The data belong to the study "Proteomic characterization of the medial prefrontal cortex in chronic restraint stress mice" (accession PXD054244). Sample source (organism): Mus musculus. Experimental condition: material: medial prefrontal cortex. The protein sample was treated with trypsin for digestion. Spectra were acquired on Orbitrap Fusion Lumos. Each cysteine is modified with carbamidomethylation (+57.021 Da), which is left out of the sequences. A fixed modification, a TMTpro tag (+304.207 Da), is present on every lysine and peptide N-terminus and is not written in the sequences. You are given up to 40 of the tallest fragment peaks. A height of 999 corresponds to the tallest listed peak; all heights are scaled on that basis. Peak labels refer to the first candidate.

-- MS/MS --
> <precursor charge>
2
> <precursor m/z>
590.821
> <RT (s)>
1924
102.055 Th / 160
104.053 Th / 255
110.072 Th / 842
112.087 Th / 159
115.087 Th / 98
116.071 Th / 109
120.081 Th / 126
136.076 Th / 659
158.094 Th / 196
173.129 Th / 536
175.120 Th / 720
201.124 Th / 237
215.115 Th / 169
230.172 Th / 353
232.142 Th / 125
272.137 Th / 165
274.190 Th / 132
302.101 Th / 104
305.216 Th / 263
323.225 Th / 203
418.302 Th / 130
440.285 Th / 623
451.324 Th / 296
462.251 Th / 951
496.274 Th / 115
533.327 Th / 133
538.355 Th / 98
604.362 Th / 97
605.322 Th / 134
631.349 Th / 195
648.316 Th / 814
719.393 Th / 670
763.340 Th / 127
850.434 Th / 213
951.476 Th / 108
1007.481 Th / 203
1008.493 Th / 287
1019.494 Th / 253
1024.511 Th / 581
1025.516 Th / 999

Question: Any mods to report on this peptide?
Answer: No modification to report.

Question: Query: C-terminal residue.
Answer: Arginine (R)

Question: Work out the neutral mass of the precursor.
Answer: Taking the proton mass 1.00728 off the m/z and then multiplying by 2 gives 1179.627 Da.

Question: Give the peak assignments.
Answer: 104.053 -> immonium M, 112.087 -> immonium R-17, 158.094 -> y1-17, 175.120 -> y1, 215.115 -> y2-17, 232.142 -> y2, 302.101 -> int DAD, 305.216 -> cleaved tag, 418.302 -> b1, 462.251 -> y4, 533.327 -> b2, 604.362 -> b3, 648.316 -> y6, 719.393 -> b4, 763.340 -> y7, 850.434 -> b5

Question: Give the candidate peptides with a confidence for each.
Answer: IDADMVGR (0.99)

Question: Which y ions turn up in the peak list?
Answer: y1, y2, y4, y6 and y7.

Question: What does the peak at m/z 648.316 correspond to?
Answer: Identity of m/z 648.316: y6 - the last 6 residues (ADMVGR), charge 1+.

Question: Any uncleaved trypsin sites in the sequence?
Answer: Missed sites: 0.

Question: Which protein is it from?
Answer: Uridine 5'-monophosphate synthase (Umps, P13439), residues 189 to 196.